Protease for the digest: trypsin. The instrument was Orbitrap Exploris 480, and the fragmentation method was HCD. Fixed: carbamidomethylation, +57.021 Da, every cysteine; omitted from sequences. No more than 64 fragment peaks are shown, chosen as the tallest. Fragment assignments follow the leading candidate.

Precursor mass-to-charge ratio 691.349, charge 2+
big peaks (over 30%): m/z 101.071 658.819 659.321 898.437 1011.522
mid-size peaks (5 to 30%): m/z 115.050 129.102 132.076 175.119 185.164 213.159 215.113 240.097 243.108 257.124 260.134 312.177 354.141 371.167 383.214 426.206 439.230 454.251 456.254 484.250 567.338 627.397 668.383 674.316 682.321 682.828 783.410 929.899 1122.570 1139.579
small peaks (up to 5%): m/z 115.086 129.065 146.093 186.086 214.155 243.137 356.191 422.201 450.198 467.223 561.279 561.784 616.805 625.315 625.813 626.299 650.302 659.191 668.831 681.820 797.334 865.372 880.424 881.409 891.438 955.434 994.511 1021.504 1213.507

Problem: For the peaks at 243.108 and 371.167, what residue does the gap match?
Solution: The gap equals 128.059 and corresponds to glutamine (Q), which has a residue mass of 128.059.

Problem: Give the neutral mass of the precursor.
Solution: 1380.683 Da, the result of (m/z minus 1.00728) times 2.

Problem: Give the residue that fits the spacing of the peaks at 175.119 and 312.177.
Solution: The gap comes to 137.058. The residue that fits is histidine (H), residue mass 137.059.

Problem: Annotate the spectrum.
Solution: y1 = 175.119 | y2 = 312.177 | y3 = 383.214 | y4 = 454.251 | y5 = 567.338 | y6 = 668.383 | y7 = 783.410 | y8 = 898.437 | y9 = 1011.522 | y10 = 1139.579 | b2 = 115.050 | b3 = 243.108 | b4 = 371.167 | b5 = 484.250 | y8-H2O = 880.424 | y8-NH3 = 881.409 | y10-NH3 2+ = 561.784 | y11-H2O 2+ = 625.315 | y11-NH3 2+ = 625.813 | b4-NH3 = 354.141 | b5-NH3 = 467.223 | b8-H2O = 797.334 | a3 = 215.113 | a5 = 456.254 | p-NH3 2+ = 682.828 | internal GQ = 186.086 | internal QQ = 257.124 | imm Q = 101.071

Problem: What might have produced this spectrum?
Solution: GGQQIDDTLAAHR
Confidence in the match: probable, 90%

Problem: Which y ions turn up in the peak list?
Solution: y1, y2, y3, y4, y5, y6, y7, y8, y9 and y10.

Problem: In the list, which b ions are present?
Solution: b2, b3, b4 and b5.

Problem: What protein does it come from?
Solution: Xylose isomerase-like TIM barrel domain-containing protein (pRL120025, Q1M578, Rhizobium johnstonii), residues 187 to 199 (not unique: other genes encoding it, 1).